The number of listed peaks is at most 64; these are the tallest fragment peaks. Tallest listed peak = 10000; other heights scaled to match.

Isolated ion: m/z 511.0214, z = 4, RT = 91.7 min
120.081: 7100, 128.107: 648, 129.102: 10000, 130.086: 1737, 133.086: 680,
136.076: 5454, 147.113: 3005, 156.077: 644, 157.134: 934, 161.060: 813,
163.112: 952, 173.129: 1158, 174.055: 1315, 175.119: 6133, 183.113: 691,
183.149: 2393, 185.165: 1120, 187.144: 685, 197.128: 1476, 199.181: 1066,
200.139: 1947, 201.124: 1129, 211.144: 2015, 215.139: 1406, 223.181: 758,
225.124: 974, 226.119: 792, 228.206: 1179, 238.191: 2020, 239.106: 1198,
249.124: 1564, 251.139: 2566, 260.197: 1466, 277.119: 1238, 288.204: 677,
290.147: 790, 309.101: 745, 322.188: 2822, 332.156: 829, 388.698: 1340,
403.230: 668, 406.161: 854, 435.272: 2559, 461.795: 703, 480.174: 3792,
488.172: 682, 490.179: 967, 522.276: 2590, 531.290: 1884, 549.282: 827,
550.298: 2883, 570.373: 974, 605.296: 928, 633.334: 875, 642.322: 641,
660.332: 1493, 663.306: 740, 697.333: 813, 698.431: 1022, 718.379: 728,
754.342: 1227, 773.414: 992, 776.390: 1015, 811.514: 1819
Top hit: M(+15.99)HLAGHLPLGPQLEQLDR
Chance of being right: 99%
Modifications: oxidation on M1; Molecular formula: C89H145N27O26S; Theoretical neutral mass: 2040.0575 Da; Protein: LIM domain kinase 1 (LIMK1, P53667); Position in protein: 609-626; Order not shown by the fragments: M1-H6, P8-G10, P11-Q12
Fragment annotation:
175.119	y1
522.276	b10^2+
531.290	y4
660.332	y5
388.698	b7^2+
776.390	b7
773.414	y6
332.156	b6^2+
290.147	y2
663.306	b6
403.230	y3
642.322	y5-H2O

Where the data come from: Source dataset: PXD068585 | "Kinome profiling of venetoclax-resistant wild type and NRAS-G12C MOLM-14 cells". Species sampled: Homo sapiens. Experimental condition: strain: MOLM-14; material: cells; genotype: NRAS G12C; extract: multiplexed kinase inhibitor bead enrichment. The digestion used trypsin. MS instrument: Q Exactive HF | fragmentation: HCD.